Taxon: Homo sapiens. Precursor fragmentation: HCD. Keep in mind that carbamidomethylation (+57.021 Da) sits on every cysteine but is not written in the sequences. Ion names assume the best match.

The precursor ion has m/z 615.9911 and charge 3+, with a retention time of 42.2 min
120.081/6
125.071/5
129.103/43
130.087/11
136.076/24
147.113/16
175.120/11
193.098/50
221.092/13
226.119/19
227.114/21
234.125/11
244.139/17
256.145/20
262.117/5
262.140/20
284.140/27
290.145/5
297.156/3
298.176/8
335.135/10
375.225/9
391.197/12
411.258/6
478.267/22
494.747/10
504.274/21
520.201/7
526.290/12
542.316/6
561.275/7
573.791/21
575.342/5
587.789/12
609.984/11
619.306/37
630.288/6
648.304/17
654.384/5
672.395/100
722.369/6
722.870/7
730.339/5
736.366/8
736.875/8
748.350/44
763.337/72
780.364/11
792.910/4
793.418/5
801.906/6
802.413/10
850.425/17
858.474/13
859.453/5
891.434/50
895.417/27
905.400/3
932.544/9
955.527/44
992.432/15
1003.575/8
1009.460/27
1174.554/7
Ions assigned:
y1	147.113
y2	262.140
y3	375.225
y5	575.342
y6	672.395
y7	858.474
y8	955.527
y8++	478.267
y9++	542.316
y14++	801.906
b2	244.139
b5	561.275
b6	648.304
b7	763.337
b8	891.434
b9++	494.747
b10	1174.554
b10++	587.789
b13++	736.366
b14++	792.910
b15++	850.425
y1-H2O	129.103
y1-NH3	130.087
y6-H2O	654.384
b2-NH3	227.114
precursor-H2O+++	609.984
int YG-CO	193.098
int YG	221.092
int PW-CO	256.145
int PW	284.140
int PSL	298.176
int PSLL	411.258
int PYGSD	520.201
int PSLLD	526.290
imm(Y)	136.076
b14++ M+1	793.418
y14++ M+1	802.413
Call: SRPYGSDKPWPSLLDK (confidence 99%)
Precursor error: +5.1 ppm | Cleavages seen: 11 of 15 | Measured neutral mass: 1844.951 Da | Order not fixed by the main ion series: S1-R2, P3-G5, S12-L13